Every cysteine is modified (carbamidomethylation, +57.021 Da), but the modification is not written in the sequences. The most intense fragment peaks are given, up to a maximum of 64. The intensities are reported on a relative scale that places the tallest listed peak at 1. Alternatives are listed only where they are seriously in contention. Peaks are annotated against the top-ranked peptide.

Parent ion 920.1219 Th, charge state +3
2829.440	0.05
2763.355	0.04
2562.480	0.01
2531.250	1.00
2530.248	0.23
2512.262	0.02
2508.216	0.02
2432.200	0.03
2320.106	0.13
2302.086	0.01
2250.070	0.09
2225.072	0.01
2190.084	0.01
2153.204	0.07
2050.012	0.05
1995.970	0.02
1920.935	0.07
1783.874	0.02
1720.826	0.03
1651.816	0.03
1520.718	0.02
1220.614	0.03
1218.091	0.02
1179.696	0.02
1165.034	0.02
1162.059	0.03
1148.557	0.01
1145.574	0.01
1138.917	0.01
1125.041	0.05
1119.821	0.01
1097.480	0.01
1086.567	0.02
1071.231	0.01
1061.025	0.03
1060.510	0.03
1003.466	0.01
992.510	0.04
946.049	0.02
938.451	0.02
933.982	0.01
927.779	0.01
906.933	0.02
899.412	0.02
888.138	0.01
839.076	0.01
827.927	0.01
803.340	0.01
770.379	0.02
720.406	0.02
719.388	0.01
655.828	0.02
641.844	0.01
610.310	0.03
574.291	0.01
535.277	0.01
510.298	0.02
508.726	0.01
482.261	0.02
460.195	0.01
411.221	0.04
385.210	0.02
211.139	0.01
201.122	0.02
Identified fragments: 2530.248 is y23, 2320.106 is y21, 1920.935 is y17, 1125.041 is y20++, 992.510 is y9, 411.221 is int(PLAE), 1060.510 is y19++, 1720.826 is y15, 1220.614 is y11, 510.298 is b5, 2512.262 is y23-H2O, 385.210 is int(LAEA), 201.122 is a2, 482.261 is int(PLAEA), 1520.718 is y13, 719.388 is y7, 535.277 is y5, 2302.086 is y21-H2O
Leading candidate: EVPLAEAQSLAEHYDILCAIETSAK
Confidence: highly likely
Could also be: none
Mods: only the fixed ones | Elemental formula: C120H192N30O42S | Precursor error: -3.3 ppm | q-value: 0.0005 | Measured neutral mass: 2757.344 Da | Residues the ladder does not order: E1-V2, P3-L4, A7-Q8, S9-L10, A11-E12, H13-Y14, D15-I16, L17-C18, A19-I20, E21-K25

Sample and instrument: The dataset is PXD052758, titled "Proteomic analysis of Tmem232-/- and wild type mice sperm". Sample species: Mus musculus. The proteins were cleaved with trypsin. Instrument: timsTOF Pro. These are deconvoluted peaks, so an ion of higher charge, the precursor included, can appear at its 1+ m/z.